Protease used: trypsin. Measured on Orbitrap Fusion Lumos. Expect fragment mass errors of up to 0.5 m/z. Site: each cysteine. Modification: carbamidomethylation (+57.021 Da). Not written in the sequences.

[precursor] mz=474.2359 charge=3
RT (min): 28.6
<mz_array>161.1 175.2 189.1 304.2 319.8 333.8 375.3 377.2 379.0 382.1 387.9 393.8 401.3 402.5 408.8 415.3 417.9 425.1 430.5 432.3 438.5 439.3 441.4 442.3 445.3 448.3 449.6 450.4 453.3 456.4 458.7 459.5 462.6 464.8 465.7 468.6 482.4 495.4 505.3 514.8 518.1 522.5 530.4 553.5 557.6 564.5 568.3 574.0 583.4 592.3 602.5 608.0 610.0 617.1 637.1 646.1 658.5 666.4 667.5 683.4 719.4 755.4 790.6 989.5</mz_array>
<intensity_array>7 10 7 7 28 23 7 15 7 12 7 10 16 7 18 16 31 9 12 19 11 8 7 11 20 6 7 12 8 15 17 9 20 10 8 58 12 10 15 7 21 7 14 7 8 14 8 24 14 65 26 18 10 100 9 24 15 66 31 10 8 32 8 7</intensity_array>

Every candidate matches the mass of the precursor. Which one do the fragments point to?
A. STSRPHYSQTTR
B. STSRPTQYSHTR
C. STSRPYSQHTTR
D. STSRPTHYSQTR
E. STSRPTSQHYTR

Candidate A. In terms of matched b and y ions, the counts are 15 for A, 7 for B, 9 for C, 8 for D and 8 for E.

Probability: 99%
Matched peaks:
161.1 a2
175.2 y1
189.1 b2
333.8 b6++
377.2 y3
415.3 b7++ or b4-NH3
432.3 b4
445.3 y11+++
458.7 b8++
468.6 precursor-H2O+++
495.4 y8++
505.3 y4
564.5 b10-H2O++ or y9-H2O++
592.3 y5
608.0 y10-H2O++
617.1 y10++
658.5 y11-H2O++
666.4 b6
755.4 y6
989.5 y8